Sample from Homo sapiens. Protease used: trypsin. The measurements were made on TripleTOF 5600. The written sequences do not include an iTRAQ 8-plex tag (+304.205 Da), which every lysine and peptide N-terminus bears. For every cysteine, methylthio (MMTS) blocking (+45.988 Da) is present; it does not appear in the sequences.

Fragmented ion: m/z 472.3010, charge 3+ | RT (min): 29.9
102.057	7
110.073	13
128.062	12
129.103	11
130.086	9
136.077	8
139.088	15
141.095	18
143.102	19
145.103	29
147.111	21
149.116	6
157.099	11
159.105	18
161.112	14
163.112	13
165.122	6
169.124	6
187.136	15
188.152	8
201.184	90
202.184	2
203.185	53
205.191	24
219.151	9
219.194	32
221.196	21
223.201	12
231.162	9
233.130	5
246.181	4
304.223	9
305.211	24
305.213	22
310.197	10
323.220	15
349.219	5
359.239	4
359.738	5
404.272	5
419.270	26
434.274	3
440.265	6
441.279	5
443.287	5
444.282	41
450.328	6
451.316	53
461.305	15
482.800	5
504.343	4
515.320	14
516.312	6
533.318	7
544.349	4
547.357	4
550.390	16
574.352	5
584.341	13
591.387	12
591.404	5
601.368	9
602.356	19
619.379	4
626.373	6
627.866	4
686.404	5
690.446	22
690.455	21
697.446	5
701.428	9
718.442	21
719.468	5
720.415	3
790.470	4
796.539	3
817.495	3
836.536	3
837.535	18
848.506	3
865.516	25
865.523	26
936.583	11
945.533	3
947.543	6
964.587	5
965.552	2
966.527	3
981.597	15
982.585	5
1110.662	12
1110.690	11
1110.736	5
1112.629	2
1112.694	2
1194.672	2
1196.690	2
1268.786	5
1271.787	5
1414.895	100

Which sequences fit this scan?
RASVFVK [probable, 90%]

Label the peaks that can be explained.
451.316 = y1, 550.390 = y2, 697.446 = y3, 796.539 = y4, 461.305 = b1, 231.162 = b1^2+, 619.379 = b3, 310.197 = b3^2+, 718.442 = b4, 865.523 = b5, 964.587 = b6, 482.800 = b6^2+, 936.583 = y6-H2O, 515.320 = b2-NH3, 601.368 = b3-H2O, 602.356 = b3-NH3, 701.428 = b4-NH3, 848.506 = b5-NH3, 947.543 = b6-NH3, 591.387 = a3, 690.455 = a4, 1414.895 = precursor, 305.213 = cleaved tag

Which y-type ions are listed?
y1, y2, y3 and y4.

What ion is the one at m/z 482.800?
The annotation at m/z 482.800 is b6^2+, which stands for the first 6 residues (RASVFV), charge 2+.

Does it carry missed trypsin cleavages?
Count: 1. Location: after R1.